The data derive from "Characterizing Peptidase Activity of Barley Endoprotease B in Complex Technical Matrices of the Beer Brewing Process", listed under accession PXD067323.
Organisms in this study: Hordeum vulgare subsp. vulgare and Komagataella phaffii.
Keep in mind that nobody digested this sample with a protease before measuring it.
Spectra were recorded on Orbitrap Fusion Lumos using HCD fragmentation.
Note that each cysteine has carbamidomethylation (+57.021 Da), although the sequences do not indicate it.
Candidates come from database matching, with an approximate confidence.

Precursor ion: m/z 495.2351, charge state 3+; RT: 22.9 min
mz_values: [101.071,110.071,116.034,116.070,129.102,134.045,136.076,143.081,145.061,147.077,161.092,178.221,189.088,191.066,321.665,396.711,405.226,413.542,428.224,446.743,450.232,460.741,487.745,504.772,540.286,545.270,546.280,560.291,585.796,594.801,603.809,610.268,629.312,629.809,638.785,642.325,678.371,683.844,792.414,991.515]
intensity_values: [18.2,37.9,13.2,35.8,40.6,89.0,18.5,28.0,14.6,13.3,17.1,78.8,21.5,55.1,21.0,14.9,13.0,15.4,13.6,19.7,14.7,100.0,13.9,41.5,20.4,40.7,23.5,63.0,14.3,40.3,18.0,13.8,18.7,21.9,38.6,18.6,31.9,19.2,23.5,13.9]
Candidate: GVRDLHNQAQSSGD
Assignment confidence: 99%
Not ruled out: none in contention
Modified residues: none
Elemental formula: C58H94N22O24
Calculated monoisotopic mass: 1482.6811 Da
Error: +1.6 ppm
Explained intensity: 51%
Backbone bonds with an ion: 9 of 13
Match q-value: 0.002
Measured neutral mass: 1482.683 Da
Order not fixed by the main ion series: G1-D4, L5-H6
Assignments:
101.071 → Imm-Q
110.071 → Imm-H
116.034 → y1-H2O
129.102 → a2
134.045 → y1
145.061 → internal SG
191.066 → y2
396.711 → b7 2+
428.224 → b4
460.741 → b8 2+
487.745 → b9-NH3 2+
560.291 → b10 2+
594.801 → b11-H2O 2+
603.809 → b11 2+
678.371 → b6
792.414 → b7
991.515 → b9